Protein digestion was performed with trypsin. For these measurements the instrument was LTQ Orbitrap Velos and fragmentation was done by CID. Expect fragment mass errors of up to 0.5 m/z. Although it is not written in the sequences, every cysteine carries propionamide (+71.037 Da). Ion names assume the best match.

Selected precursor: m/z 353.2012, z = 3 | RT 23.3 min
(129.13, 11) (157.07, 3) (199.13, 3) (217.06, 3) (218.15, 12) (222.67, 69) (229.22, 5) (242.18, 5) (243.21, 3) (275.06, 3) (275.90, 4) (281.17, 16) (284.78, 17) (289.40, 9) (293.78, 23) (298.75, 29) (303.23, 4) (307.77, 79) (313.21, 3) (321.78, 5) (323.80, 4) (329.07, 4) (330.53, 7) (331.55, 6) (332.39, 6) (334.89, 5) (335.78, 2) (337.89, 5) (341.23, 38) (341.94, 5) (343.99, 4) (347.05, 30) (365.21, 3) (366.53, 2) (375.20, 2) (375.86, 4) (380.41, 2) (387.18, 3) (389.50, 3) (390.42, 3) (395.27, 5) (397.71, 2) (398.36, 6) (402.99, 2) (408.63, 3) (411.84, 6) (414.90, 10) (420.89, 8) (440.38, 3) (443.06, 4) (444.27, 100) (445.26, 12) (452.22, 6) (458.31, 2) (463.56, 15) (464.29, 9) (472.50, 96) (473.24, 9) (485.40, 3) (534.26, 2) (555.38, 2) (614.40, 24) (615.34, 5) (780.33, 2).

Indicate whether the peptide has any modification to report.
No.

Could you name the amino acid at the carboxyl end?
Residue: lysine (K).

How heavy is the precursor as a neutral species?
The value is 1056.582 Da, the product of (m/z − 1.00728) and 3.

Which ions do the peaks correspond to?
218.15 is y2 +AK; 347.05 is y3 +E; 444.27 is y4 +P; 222.67 is y4++; 472.50 is y9++; 242.18 is b2 +LK; 398.36 is b4 +GV; 485.40 is b5 +S; 614.40 is b6 +E; 307.77 is b6++; 420.89 is b8++ +PE; 129.13 is y1-H2O; 281.17 is b3-H2O; 298.75 is b6-H2O++; 445.26 is y4 isotope; 615.34 is b6 isotope

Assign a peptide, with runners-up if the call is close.
LKGVSEPEAK
Posterior probability: 99%

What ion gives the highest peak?
The peak at m/z 444.27 is y4: the last 4 residues (PEAK), charge 1+.